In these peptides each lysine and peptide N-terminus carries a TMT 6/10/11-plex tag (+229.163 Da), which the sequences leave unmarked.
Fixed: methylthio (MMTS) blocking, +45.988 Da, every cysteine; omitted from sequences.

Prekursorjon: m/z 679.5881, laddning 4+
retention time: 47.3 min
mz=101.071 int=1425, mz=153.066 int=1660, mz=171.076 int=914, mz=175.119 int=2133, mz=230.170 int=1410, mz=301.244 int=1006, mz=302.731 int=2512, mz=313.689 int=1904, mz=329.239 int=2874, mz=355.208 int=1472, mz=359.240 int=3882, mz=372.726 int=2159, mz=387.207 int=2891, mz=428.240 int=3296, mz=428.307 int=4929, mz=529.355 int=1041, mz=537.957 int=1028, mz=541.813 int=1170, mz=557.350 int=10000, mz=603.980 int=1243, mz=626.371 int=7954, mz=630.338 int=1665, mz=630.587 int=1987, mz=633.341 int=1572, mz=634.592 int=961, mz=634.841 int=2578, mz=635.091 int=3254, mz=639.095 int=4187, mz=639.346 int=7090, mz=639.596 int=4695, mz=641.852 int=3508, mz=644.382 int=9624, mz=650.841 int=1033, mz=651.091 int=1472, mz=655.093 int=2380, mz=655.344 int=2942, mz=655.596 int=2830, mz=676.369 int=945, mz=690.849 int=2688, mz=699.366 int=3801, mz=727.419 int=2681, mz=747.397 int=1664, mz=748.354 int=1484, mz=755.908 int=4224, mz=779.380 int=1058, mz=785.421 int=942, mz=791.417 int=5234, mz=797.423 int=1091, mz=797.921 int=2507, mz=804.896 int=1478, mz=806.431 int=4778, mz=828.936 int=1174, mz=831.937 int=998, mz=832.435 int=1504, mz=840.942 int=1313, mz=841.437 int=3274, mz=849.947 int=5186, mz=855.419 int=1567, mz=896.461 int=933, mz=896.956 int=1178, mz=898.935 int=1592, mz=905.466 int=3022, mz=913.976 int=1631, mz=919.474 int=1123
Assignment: VVESM[Oxidation]QSTLDAEIRS[Phospho]RNDAIR - low; or VVESM[Oxidation]QSTLDAEIRS[Phospho]RNDALR - low
Observed mass: 2714.323 Da
Interpreted peaks under the best match:
101.071: immonium Q
175.119: y1
230.170: cleaved tag
301.244: a1
329.239: b1
359.240: y3
428.307: b2
529.355: a3
541.813: y9-H3PO4++
557.350: b3
626.371: b4-H2O
641.852: y11-H3PO4++
644.382: b4
655.093: precursor-H3PO4++++
655.344: precursor-H3PO4++++ isotope
655.596: precursor-H3PO4++++ 2nd isotope
699.366: y12-H3PO4++
727.419: b5-CH4SO
748.354: y12++
755.908: y13-H3PO4++
791.417: b5
804.896: y13++
806.431: y14-H3PO4++
849.947: y15-H3PO4++
855.419: y14++
898.935: y15++
913.976: y16-H3PO4++
919.474: b6

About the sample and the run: Species: Mus musculus. Sample conditions: strain: C57BL/6J; material: quadriceps muscle; extract: TiO2 phosphopeptide enrichment (acetyl-lysine flow-through); sex: male; mixed groups: young, aged, aged + Corylin, pooled reference. The proteins had been digested by trypsin. Run on Orbitrap Fusion Lumos.